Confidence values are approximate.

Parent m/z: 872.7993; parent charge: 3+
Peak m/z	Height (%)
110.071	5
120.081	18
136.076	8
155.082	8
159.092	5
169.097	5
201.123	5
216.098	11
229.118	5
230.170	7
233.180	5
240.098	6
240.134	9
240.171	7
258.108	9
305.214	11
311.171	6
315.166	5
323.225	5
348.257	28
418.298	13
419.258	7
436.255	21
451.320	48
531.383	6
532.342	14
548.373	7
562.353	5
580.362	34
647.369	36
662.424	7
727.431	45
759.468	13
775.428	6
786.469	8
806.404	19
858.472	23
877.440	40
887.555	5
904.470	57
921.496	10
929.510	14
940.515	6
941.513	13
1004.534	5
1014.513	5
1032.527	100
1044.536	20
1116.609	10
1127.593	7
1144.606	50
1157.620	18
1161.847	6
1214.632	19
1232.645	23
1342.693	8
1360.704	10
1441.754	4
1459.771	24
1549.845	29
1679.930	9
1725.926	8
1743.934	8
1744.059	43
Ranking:
* [+304.2071]-NLDQEQLSQVLDAMFEK[+304.2071] (confidence 0.99)
Modifications: a TMTpro tag on the N-terminus and a TMTpro tag on K17
Formula: C102[13C]14H188N24[15N]4O37S
Bonds covered: 15 of 16
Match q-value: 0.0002
Organism: Rattus norvegicus
Observed mass: 2615.376 Da
Explained peaks: 120.081 [imm. F], 201.123 [internal LS], 216.098 [internal SQ], 229.118 [internal LD], 240.098 [internal QE-H2O], 258.108 [internal QE], 305.214 [intact tag], 315.166 [internal SQV], 419.258 [b1], 451.320 [y1], 532.342 [b2], 562.353 [y2-H2O], 580.362 [y2], 647.369 [b3], 727.431 [y3], 775.428 [b4], 858.472 [y4], 904.470 [b5], 929.510 [y5], 1004.534 [a6], 1014.513 [b6-H2O], 1032.527 [b6], 1044.536 [y6], 1127.593 [b7-H2O], 1157.620 [y7], 1214.632 [b8-H2O], 1232.645 [b8], 1342.693 [b9-H2O], 1360.704 [b9], 1441.754 [b10-H2O], 1459.771 [b10]

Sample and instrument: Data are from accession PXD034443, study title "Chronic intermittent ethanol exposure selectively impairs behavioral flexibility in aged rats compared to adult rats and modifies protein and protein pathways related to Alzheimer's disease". Organism of origin: Rattus norvegicus. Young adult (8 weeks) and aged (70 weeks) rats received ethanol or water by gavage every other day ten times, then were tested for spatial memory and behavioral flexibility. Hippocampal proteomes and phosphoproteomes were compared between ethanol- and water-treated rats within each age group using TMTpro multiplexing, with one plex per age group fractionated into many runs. Sample details: material: hippocampus; time: aged (70 weeks old at start); tmt mix: ethanol gavage and water gavage rats; fraction: 6. Proteolysis: trypsin. Run on Q Exactive HF.